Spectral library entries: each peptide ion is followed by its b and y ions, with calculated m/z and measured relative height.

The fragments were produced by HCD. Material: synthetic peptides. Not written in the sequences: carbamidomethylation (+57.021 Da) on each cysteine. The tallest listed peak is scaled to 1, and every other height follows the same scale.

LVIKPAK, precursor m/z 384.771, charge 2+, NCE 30
147.113(0.31) y(1)
213.160(0.19) b(2)
315.203(1.00) y(3)
328.229(0.05) y(6)^2
443.298(0.19) y(4)
556.382(0.45) y(5)
655.450(0.16) y(6)

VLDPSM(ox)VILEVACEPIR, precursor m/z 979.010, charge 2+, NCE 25
175.119(0.10) y(1)
213.160(0.03) b(2)
328.187(0.06) b(3)
385.256(0.14) y(3)
514.298(0.10) y(4)
659.307(0.08) b(6)
674.329(0.17) y(5)
745.366(0.26) y(6)
758.375(0.19) b(7)
815.421(1.00) y(14)^2
844.435(0.21) y(7)
871.459(0.15) b(8)
872.934(0.33) y(15)^2
929.476(0.04) y(16)^2
973.477(0.27) y(8)
984.543(0.10) b(9)
1086.561(0.32) y(9)
1113.586(0.08) b(10)
1199.645(0.28) y(10)
1212.654(0.07) b(11)
1283.692(0.10) b(12)
1298.714(0.12) y(11)
1445.749(0.05) y(12)
1629.834(0.07) y(14)
1744.861(0.05) y(15)

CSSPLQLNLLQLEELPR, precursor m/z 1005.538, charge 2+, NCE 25
175.119(0.06) y(1)
248.070(0.11) b(2)
272.172(0.72) y(2)
335.102(0.19) b(3)
385.256(0.29) y(3)
432.155(0.03) b(4)
514.298(0.23) y(4)
545.239(0.15) b(5)
643.341(0.36) y(5)
673.297(0.20) b(6)
733.422(0.04) y(12)^2
756.425(0.40) y(6)
786.381(0.22) b(7)
789.964(0.01) y(13)^2
838.491(1.00) y(14)^2
882.007(0.29) y(15)^2
884.484(0.51) y(7)
900.424(0.09) b(8)
925.523(0.01) y(16)^2
997.568(0.52) y(8)
1013.508(0.14) b(9)
1110.652(0.24) y(9)
1126.593(0.12) b(10)
1224.695(0.72) y(10)
1254.651(0.07) b(11)
1337.779(0.52) y(11)
1367.735(0.06) b(12)
1465.837(0.27) y(12)
1496.778(0.03) b(13)
1578.921(0.03) y(13)
1625.820(0.04) b(14)
1675.974(0.16) y(14)
1738.904(0.06) b(15)
1763.006(0.02) y(15)

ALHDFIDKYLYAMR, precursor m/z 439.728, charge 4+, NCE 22
175.119(0.07) y(1)
189.102(0.06) y(3)^2
270.634(0.11) y(4)^2
306.159(0.40) y(2)
322.187(0.02) b(3)
349.187(0.02) b(6)^2
377.197(1.00) y(3)
437.214(0.07) b(4)
472.755(0.06) y(7)^2
524.594(0.12) y(12)^3
530.268(0.53) y(8)^2
540.260(0.26) y(4)
562.289(0.15) y(13)^3
584.283(0.23) b(5)
586.810(0.13) y(9)^2
608.822(0.74) b(10)^2
653.344(0.10) y(5)
660.344(0.03) y(10)^2
690.353(0.13) b(11)^2
697.367(0.07) b(6)
812.394(0.06) b(7)
816.407(0.09) y(6)
940.489(0.07) b(8)
1103.552(0.07) b(9)

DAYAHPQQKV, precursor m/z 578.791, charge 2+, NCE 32
118.086(0.03) y(1)
187.071(0.23) b(2)
246.181(0.23) y(2)
350.135(0.36) b(3)
368.709(0.09) y(6)^2
374.240(0.11) y(3)
404.227(0.08) y(7)^2
421.172(0.11) b(4)
485.759(0.21) y(8)^2
502.298(0.06) y(4)
520.251(0.03) b(9)^2
521.277(0.12) y(9)^2
558.231(0.52) b(5)
599.351(1.00) y(5)
655.283(0.04) b(6)
736.410(0.25) y(6)
783.342(0.23) b(7)
807.447(0.25) y(7)
911.401(0.41) b(8)
970.510(0.14) y(8)
1039.496(0.03) b(9)

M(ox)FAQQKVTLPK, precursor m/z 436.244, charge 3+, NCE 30
147.113(0.23) y(1)
244.166(1.00) y(2)
295.111(0.08) b(2)
343.234(0.02) y(6)^2
357.250(0.10) y(3)
366.148(0.05) b(3)
458.297(0.28) y(4)
471.293(0.03) y(8)^2
494.207(0.03) b(4)
506.811(0.35) y(9)^2
557.366(0.24) y(5)
580.345(0.17) y(10)^2
685.461(0.10) y(6)
813.519(0.06) y(7)
941.578(0.02) y(8)

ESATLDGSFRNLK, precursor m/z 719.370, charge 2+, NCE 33
147.113(0.33) y(1)
217.082(0.26) b(2)
260.197(0.11) y(2)
288.119(0.21) b(3)
374.240(0.08) y(3)
389.167(0.22) b(4)
411.235(0.13) y(7)^2
468.749(0.06) y(8)^2
502.251(0.04) b(5)
525.291(0.14) y(9)^2
530.341(0.06) y(4)
575.814(0.25) y(10)^2
611.333(0.19) y(11)^2
617.278(0.05) b(6)
654.849(0.16) y(12)^2
764.441(0.12) y(6)
821.463(1.00) y(7)
936.490(0.99) y(8)
1049.574(0.48) y(9)
1150.621(0.23) y(10)
1178.544(0.06) b(11)
1221.659(0.10) y(11)
1291.628(0.05) b(12)

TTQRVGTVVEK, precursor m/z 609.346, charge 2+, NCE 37
147.113(0.50) y(1)
203.103(0.05) b(2)
276.155(0.38) y(2)
372.704(0.07) b(7)^2
375.224(0.17) y(3)
422.238(0.05) b(8)^2
474.292(0.04) y(4)
487.262(0.13) b(4)
558.822(0.03) y(10)^2
586.331(0.03) b(5)
632.361(0.06) y(6)
643.352(0.09) b(6)
731.430(0.03) y(7)
744.400(0.59) b(7)
843.468(1.00) b(8)
887.531(0.04) y(8)
942.537(0.48) b(9)
1015.589(0.04) y(9)
1071.579(0.35) b(10)

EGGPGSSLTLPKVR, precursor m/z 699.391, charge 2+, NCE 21
175.119(0.09) y(1)
499.335(1.00) y(4)
577.848(0.93) y(11)^2
606.359(0.70) y(12)^2
612.419(0.17) y(5)
634.870(0.33) y(13)^2
713.467(0.53) y(6)
786.363(0.11) b(9)
826.551(0.33) y(7)
899.447(0.43) b(10)
913.583(0.46) y(8)